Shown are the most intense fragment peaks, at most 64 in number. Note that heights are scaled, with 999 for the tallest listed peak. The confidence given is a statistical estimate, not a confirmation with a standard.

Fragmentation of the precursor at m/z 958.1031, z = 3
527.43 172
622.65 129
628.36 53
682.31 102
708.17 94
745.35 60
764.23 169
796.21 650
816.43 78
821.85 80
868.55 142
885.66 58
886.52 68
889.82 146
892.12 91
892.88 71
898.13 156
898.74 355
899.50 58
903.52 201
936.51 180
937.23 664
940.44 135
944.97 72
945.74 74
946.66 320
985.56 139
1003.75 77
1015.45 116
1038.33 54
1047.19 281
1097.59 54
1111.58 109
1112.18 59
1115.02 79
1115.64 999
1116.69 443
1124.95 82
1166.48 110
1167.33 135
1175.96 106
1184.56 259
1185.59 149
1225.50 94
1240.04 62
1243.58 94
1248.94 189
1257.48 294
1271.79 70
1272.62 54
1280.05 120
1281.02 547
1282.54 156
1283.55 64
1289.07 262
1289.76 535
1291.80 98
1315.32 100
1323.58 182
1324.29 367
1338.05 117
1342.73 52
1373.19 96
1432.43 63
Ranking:
1) KSQVQESVS[+79.9663]NDTM[+15.9949]VKPDSSTTPTPGR: 45%
2) KS[+79.9663]QVQESVSNDTM[+15.9949]VKPDSSTTPTPGR: 40%
3) KSQVQES[+79.9663]VSNDTM[+15.9949]VKPDSSTTPTPGR: 10%
The fragments leave the site open.
Protein match: Phototropin-2 (PHOT2, P93025) | Residues: 283-308 | Species: Arabidopsis thaliana
Identified fragments under the best match: 527.43 -> y5, 622.65 -> y12++, 628.36 -> y6, 745.35 -> y14++, 796.21 -> y15++, 816.43 -> y8, 868.55 -> b8-H2O, 885.66 -> y9-H2O, 903.52 -> y9, 936.51 -> b17-H3PO4++, 944.97 -> y18-H3PO4++, 1038.33 -> y20-H3PO4++, 1097.59 -> y11-H2O, 1115.64 -> y11, 1116.69 -> y11 13C, 1124.95 -> b21-H3PO4++, 1184.56 -> b11-H3PO4, 1185.59 -> b11-H3PO4 13C, 1243.58 -> y12, 1282.54 -> b11, 1283.55 -> b11 13C, 1342.73 -> y13

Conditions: The specimen is from Arabidopsis thaliana. Experimental condition: material: recombinant phototropin2 protein; genotype: wild type Phot2. Protein cleavage by trypsin. Data were collected with CID fragmentation on LTQ Orbitrap. The fragment scans are low resolution (about ±0.5 m/z).